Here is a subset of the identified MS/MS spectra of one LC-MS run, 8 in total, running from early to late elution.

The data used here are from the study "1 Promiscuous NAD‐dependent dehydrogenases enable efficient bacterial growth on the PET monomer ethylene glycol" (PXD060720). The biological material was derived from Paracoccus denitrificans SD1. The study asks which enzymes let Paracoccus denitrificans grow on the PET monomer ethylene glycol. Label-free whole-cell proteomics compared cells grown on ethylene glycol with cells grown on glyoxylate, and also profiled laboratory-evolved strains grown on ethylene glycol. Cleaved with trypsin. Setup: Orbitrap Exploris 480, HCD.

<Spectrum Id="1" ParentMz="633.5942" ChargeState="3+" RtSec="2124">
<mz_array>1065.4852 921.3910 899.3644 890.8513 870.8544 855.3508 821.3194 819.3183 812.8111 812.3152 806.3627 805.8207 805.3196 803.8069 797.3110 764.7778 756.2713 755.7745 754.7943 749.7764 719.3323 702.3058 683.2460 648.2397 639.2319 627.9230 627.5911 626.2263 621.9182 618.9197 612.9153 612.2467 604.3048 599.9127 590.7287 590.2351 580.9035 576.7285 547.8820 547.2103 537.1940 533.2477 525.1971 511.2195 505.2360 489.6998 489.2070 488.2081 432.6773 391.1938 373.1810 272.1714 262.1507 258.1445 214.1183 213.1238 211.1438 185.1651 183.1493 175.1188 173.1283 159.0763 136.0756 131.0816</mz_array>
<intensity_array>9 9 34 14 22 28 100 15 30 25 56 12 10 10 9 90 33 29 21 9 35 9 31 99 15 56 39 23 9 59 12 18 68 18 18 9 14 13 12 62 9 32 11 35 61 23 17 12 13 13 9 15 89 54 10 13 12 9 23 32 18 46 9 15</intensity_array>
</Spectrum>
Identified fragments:
  131.0816 a2
  136.0756 imm. Y
  159.0763 b2
  175.1188 y1
  214.1183 VN internal
  258.1445 b3
  262.1507 y2
  373.1810 y3-H2O
  391.1938 y3
  488.2081 y4-NH3
  505.2360 y4
  547.8820 y13 3+
  580.9035 y14 3+
  599.9127 y15 3+
  604.3048 y5
  627.5911 parent-H2O 3+
  627.9230 parent-NH3 3+
  683.2460 y11 2+
  702.3058 y6-NH3
  719.3323 y6
  755.7745 y12-H2O 2+
  756.2713 y12-NH3 2+
  764.7778 y12 2+
  806.3627 y7
  812.3152 y13-H2O 2+
  812.8111 y13-NH3 2+
  821.3194 y13 2+
  870.8544 y14 2+
  890.8513 y15-NH3 2+
  899.3644 y15 2+
  921.3910 y8
Top candidate: TGVIYYENDSDVNESR plus a calcium ion in place of two protons (+37.947 Da), site not determined 0.90

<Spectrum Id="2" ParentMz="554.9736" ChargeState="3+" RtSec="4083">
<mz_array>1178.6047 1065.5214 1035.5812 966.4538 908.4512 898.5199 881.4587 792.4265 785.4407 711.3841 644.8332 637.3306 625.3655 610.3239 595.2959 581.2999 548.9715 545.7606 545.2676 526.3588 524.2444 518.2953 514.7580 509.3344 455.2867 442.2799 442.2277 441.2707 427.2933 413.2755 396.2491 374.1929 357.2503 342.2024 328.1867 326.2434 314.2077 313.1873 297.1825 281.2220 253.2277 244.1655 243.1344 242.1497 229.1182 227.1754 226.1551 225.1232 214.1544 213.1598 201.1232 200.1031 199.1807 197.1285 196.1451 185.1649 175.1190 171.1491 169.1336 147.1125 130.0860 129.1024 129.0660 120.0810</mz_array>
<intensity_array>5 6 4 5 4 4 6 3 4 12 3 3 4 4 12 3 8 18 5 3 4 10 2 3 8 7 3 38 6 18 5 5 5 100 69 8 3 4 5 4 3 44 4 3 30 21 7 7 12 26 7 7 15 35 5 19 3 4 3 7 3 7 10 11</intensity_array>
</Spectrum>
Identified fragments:
  129.1024 y1-H2O
  130.0860 y1-NH3
  147.1125 y1
  214.1544 a2
  225.1232 b2-NH3
  226.1551 y2-H2O
  242.1497 b2
  244.1655 y2
  357.2503 y3
  374.1929 b7-H2O 2+
  518.2953 y9 2+
  545.7606 b10-H2O 2+
  548.9715 parent-H2O 3+
  595.2959 b11-H2O 2+
  610.3239 b6-H2O
  625.3655 y11 2+
  644.8332 b12-H2O 2+
  711.3841 y13 2+
  785.4407 y7
  898.5199 y8
  1035.5812 y9
Top candidate: QIGDTIHIN(+0.98)DVVLPK 0.95

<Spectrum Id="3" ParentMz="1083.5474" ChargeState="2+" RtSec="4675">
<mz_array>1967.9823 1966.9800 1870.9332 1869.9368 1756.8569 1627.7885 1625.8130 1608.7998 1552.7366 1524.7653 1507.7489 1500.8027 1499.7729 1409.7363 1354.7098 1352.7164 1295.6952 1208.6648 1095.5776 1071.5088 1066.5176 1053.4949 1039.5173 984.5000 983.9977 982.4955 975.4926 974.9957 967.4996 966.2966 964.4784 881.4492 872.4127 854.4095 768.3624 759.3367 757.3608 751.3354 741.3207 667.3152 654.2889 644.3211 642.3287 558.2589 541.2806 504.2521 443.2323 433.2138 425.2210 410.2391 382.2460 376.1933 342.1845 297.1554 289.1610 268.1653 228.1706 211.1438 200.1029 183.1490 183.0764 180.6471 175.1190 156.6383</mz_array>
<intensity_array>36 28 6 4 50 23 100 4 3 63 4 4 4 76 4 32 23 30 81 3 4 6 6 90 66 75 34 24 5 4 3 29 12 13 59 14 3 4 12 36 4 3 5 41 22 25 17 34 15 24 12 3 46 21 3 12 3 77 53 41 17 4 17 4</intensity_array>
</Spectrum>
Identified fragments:
  175.1190 y1
  183.0764 b2-NH3
  183.1490 PL-CO internal
  200.1029 b2
  211.1438 PL internal
  289.1610 y2
  297.1554 b3
  342.1845 PLM internal
  376.1933 y3
  382.2460 a4
  410.2391 b4
  433.2138 y4
  443.2323 PLMT internal
  504.2521 y5
  541.2806 b5
  558.2589 PLMTN(+0.98) internal
  642.3287 b6
  667.3152 y6
  751.3354 y7-NH3
  757.3608 b7
  768.3624 y7
  881.4492 y8
  964.4784 y9-H2O
  974.9957 y19-H2O 2+
  975.4926 y19-NH3 2+
  982.4955 y9
  983.9977 y19 2+
  984.5000 y19 2+ 13C
  1039.5173 y20-NH3 2+
  1053.4949 b11-H2O
  1071.5088 b11
  1095.5776 y10
  1208.6648 y11
  1295.6952 y12
  1352.7164 y13
  1409.7363 y14
  1499.7729 b15
  1507.7489 y15-NH3
  1524.7653 y15
  1625.8130 y16
  1756.8569 y17
  1869.9368 y18
  1870.9332 y18 13C
  1966.9800 y19
  1967.9823 y19 13C
Top candidate: AQPLMTN(+0.98)GGSIITLTYAGSNR 0.99

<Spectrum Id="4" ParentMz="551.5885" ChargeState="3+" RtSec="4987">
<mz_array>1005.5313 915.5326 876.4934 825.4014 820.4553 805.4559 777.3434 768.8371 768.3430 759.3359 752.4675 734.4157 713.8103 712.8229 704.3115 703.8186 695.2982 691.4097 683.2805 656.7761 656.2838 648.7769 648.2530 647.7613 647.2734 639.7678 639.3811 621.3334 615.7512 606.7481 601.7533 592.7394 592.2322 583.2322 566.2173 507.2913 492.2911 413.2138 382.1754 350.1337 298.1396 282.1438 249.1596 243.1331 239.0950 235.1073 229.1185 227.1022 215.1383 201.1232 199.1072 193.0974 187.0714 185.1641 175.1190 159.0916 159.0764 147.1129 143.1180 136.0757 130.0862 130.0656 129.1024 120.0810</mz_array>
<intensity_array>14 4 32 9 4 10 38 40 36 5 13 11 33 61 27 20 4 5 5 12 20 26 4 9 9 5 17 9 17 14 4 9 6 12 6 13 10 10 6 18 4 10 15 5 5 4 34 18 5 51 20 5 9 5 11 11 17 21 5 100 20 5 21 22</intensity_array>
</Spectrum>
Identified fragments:
  129.1024 y1-H2O
  130.0862 y1-NH3
  136.0757 imm. Y
  147.1129 y1
  159.0916 imm. W
  201.1232 a2
  215.1383 EI-CO internal
  229.1185 b2
  243.1331 EI internal
  606.7481 y9 2+
  647.2734 y5
  647.7613 y10-NH3 2+
  656.2838 y10 2+
  703.8186 y11-H2O 2+
  704.3115 y11-NH3 2+
  712.8229 y11 2+
  768.3430 y12-H2O 2+
  768.8371 y12-NH3 2+
  777.3434 y12 2+
Top candidate: VEIVSYEWGEYLK with a calcium ion in place of two protons (+37.947 Da); the site is not settled 0.90

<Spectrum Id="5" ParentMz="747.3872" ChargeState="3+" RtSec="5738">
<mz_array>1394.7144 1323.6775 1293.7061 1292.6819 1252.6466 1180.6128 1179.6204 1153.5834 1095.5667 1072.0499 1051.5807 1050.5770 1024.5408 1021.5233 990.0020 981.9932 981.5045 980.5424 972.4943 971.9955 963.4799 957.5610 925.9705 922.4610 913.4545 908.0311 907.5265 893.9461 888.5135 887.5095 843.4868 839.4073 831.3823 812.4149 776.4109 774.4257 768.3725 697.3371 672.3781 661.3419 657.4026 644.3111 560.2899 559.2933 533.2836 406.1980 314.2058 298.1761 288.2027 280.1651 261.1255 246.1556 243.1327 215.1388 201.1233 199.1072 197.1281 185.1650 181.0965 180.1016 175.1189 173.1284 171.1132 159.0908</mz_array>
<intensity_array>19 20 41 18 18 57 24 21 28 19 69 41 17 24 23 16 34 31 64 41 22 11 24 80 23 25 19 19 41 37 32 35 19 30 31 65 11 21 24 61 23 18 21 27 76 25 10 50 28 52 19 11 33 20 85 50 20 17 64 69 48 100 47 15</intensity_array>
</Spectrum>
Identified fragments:
  159.0908 imm. W
  171.1132 a2
  175.1189 y1
  181.0965 b2-H2O
  199.1072 b2
  246.1556 y2
  280.1651 b3-H2O
  298.1761 b3
  657.4026 y6
  812.4149 y14 2+
  843.4868 y7
  893.9461 y15 2+
  913.4545 y16-H2O 2+
  922.4610 y16 2+
  963.4799 y17-NH3 2+
  971.9955 y17 2+
  972.4943 y17 2+ 13C
  980.5424 y8
  1021.5233 y18 2+
  1072.0499 y19 2+
  1095.5667 y9
  1323.6775 y11
  1394.7144 y12
Top candidate: PTVVGYTQADIDHWANLIAR 0.99

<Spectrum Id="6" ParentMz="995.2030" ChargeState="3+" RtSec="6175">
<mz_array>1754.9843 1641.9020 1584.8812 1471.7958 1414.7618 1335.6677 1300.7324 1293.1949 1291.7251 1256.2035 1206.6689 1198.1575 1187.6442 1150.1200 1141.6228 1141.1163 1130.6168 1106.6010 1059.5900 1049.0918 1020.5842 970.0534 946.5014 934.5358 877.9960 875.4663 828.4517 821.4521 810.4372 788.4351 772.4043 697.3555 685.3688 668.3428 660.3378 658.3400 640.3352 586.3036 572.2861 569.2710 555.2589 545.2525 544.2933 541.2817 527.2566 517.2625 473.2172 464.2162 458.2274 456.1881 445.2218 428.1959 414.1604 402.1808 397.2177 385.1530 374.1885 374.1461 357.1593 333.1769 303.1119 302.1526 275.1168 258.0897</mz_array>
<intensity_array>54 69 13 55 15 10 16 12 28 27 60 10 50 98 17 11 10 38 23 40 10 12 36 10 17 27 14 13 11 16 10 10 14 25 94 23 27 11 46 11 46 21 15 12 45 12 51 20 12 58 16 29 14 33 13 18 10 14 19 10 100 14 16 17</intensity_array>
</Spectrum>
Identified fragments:
  275.1168 a3
  302.1526 MVA internal
  303.1119 b3
  333.1769 y3
  374.1885 a4
  385.1530 b4-NH3
  402.1808 b4
  445.2218 a5
  456.1881 b5-NH3
  464.2162 y4
  473.2172 b5
  544.2933 a6
  555.2589 b6-NH3
  572.2861 b6
  660.3378 y6
  668.3428 b7-NH3
  685.3688 b7
  772.4043 b8
  788.4351 y7
  821.4521 y17 2+
  875.4663 y8
  877.9960 y18 2+
  934.5358 y19 2+
  946.5014 y9
  970.0534 y20 2+
  1020.5842 y21 2+
  1049.0918 y22 2+
  1059.5900 y10
  1106.6010 y23 2+
  1130.6168 y11
  1141.1163 y24-H2O 2+
  1141.6228 y24-H2O 2+ 13C
  1150.1200 y24 2+
  1187.6442 y12
  1198.1575 y25-NH3 2+
  1206.6689 y25 2+
  1256.2035 y26 2+
  1291.7251 y27 2+
  1300.7324 y13
  1414.7618 y14
  1471.7958 y15
  1584.8812 y16
  1641.9020 y17
  1754.9843 y18
Top candidate: GNMVAVISN(+0.98)GTAILGLGNLGALASKPVMEGK 0.98

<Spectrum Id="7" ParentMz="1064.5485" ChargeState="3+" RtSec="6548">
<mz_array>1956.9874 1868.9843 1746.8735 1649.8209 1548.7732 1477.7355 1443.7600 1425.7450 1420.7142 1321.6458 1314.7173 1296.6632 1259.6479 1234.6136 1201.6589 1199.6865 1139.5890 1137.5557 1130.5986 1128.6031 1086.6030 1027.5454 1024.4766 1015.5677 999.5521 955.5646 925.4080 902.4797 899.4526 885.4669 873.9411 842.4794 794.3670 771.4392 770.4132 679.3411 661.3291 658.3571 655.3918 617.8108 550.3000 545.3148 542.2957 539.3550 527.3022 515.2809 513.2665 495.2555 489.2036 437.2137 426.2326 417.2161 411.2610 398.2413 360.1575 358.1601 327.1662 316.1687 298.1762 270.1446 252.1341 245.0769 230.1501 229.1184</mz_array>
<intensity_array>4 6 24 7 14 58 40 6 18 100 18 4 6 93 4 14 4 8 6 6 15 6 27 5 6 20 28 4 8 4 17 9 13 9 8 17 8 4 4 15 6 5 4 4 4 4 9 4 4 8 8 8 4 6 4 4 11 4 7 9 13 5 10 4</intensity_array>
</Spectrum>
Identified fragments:
  229.1184 LD internal
  230.1501 TK internal
  245.0769 DE internal
  252.1341 PTA-H2O internal
  270.1446 PTA internal
  298.1762 PSL internal
  316.1687 b3
  327.1662 PTAG internal
  358.1601 LDE internal
  360.1575 MLD internal
  411.2610 PSLL internal
  417.2161 b4
  426.2326 PTAGV internal
  437.2137 y3
  489.2036 MLDE internal
  513.2665 PTAGVS internal
  527.3022 b5-H2O
  545.3148 b5
  550.3000 y4
  617.8108 y10 2+
  661.3291 y11 2+
  679.3411 y5
  794.3670 y6
  842.4794 b8
  873.9411 y16 2+
  885.4669 b17 2+
  925.4080 y7
  955.5646 b9
  1024.4766 y8
  1086.6030 b10
  1137.5557 y9
  1199.6865 b11
  1234.6136 y10
  1314.7173 b12
  1321.6458 y11
  1420.7142 y12
  1425.7450 b13-H2O
  1443.7600 b13
  1477.7355 y13
  1548.7732 y14
  1649.8209 y15
  1746.8735 y16
  1868.9843 b18
Top candidate: ALMTKPSLLMLDEPTAGVSPIVMDELFDR at M+2 0.99

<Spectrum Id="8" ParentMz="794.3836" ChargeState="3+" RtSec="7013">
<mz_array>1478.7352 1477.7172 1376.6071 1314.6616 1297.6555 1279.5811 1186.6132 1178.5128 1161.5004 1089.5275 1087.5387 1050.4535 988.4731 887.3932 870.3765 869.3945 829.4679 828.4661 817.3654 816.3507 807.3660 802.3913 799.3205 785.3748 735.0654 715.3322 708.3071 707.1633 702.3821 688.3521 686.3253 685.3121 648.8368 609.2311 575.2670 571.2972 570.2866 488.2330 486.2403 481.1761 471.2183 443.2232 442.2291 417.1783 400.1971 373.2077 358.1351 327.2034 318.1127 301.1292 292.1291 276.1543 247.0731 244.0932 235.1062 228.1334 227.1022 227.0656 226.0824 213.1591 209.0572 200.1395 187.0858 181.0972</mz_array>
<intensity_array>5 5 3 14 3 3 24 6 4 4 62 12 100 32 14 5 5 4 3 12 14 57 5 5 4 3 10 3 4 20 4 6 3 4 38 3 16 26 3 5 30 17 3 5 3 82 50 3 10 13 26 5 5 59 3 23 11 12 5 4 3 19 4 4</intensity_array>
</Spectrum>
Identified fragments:
  200.1395 NI-CO internal
  213.1591 IV internal
  226.0824 b2-H2O
  227.0656 b2-NH3
  227.1022 PE internal
  228.1334 NI internal
  235.1062 AY internal
  244.0932 b2
  276.1543 y2
  292.1291 YQ internal
  301.1292 WN internal
  327.2034 NIV internal
  358.1351 b3
  373.2077 y3
  400.1971 VWN internal
  442.2291 NIVD internal
  443.2232 a4
  471.2183 b4
  488.2330 y4
  570.2866 b5
  575.2670 y5
  648.8368 y11-H2O 2+
  685.3121 b6
  688.3521 y6
  802.3913 y7
  988.4731 y8
  1087.5387 y9
  1186.6132 y10
  1314.6616 y11
  1477.7172 y12
Top candidate: DQNIVDM(+15.99)AYQVVWNISDPEK at M+1 0.90